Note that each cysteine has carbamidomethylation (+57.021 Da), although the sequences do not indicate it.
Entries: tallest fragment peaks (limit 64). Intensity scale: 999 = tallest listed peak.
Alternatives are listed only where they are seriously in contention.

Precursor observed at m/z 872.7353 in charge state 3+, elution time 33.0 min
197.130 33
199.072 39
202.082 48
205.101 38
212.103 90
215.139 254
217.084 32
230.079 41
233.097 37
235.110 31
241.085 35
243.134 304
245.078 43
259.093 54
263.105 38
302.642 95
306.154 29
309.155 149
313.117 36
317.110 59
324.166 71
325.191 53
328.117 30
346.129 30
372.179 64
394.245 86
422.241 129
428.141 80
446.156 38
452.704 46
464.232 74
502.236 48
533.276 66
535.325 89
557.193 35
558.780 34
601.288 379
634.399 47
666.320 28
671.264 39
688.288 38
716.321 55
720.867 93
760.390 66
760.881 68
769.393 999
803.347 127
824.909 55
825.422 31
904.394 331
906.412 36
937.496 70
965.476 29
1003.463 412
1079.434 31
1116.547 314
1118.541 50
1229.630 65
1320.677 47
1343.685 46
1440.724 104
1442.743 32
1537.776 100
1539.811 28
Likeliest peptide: IEESNDFDEPPNIIVTSDHGMTR (99%)
Modifications: none; Precursor error: +1.2 ppm; From protein: Ectonucleotide pyrophosphatase:phosphodiesterase (EmuJ_001135700, A0A068YFN2); Location: 242-264; Observed mass: 2615.184 Da; Stretches of unproven order: I1-E2, S4-D6, F7-E9, G20-R23
Peak labels:
197.130 33 ?
199.072 39 int(ES-H2O)
202.082 48 int(SN)
205.101 38 int(MT-CO)
212.103 90 int(PN)
215.139 254 a2
217.084 32 int(ES)
230.079 41 int(ND)
233.097 37 int(MT)
235.110 31 int(DF-CO)
241.085 35 ?
243.134 304 b2
245.078 43 int(DE)
259.093 54 int(EE)
263.105 38 int(DF)
302.642 95 ?
306.154 29 ?
309.155 149 int(PPN)
313.117 36 ?
317.110 59 int(SND)
324.166 71 ?
325.191 53 ?
328.117 30 ?
346.129 30 ?
372.179 64 b3
394.245 86 ?
422.241 129 int(PPNI)
428.141 80 ?
446.156 38 int(ESND)
452.704 46 y8 2+
464.232 74 y4
502.236 48 y9 2+
533.276 66 ?
535.325 89 int(PPNII)
557.193 35 ?
558.780 34 y10 2+
601.288 379 y5
634.399 47 ?
666.320 28 ?
671.264 39 ?
688.288 38 b6
716.321 55 y6
720.867 93 y13 2+
760.390 66 y14-H2O 2+
760.881 68 y14-NH3 2+
769.393 999 y14 2+
803.347 127 y7
824.909 55 y15-H2O 2+
825.422 31 ?
904.394 331 y8
906.412 36 ?
937.496 70 ?
965.476 29 ?
1003.463 412 y9
1079.434 31 ?
1116.547 314 y10
1118.541 50 ?
1229.630 65 y11
1320.677 47 ?
1343.685 46 y12
1440.724 104 y13
1442.743 32 ?
1537.776 100 y14
1539.811 28 ?

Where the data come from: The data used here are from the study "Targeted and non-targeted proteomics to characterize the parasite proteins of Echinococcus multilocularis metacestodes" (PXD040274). The sample was sourced from Echinococcus multilocularis. Sample conditions: material: metacestode vesicle tissue; method: nanoLC C18, Q Exactive, data-dependent label-free. Digested with trypsin. For these spectra the fragmentation method was HCD.